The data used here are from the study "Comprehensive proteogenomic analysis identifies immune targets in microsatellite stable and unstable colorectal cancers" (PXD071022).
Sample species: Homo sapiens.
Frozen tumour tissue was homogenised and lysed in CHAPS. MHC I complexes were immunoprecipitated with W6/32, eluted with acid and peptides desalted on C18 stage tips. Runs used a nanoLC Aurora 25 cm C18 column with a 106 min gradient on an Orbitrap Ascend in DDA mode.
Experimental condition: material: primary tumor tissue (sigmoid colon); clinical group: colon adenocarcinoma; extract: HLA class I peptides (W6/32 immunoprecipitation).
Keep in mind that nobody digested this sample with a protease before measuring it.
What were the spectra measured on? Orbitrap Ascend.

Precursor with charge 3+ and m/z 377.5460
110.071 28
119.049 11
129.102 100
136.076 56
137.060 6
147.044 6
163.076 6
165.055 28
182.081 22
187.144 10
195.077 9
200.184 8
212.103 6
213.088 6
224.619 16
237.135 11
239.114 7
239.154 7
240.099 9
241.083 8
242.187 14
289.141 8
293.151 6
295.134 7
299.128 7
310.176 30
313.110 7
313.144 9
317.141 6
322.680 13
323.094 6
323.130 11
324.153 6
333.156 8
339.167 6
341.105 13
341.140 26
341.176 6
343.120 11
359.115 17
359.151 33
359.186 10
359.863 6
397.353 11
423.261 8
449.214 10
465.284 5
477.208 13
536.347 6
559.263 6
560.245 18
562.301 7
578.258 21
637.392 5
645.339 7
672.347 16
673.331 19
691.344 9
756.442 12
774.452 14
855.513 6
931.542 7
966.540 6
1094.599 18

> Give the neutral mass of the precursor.
From (m/z − 1.00728) × 3 we get 1129.616 Da.

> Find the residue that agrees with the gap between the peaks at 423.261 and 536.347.
Subtraction gives 113.086, which matches the residue mass of leucine or isoleucine (L/I) (113.084).

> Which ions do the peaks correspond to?
ion	m/z
Imm-H	110.071
Imm-Y	136.076
y1	182.081
b2-18	240.099
b2-17	241.083
b5-18^2	289.141
y2-17	293.151
y2	310.176
b3-18	339.167
y3	423.261
HTLI internal	465.284
b4-17	477.208
y4	536.347
b5-17	578.258
y5	637.392
b6-17	691.344
y6-18	756.442
y6	774.452
y7-18	855.513
b8-18	931.542

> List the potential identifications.
QEVHTLIKY
Certainty: secure

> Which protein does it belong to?
Pseudouridylate synthase PUS7L (PUS7L, Q9H0K6), residues 86 to 94.

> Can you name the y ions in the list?
y1, y2, y3, y4, y5 and y6.

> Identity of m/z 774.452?
The signal at m/z 774.452 is annotated y6: the last 6 residues (HTLIKY), charge 1+.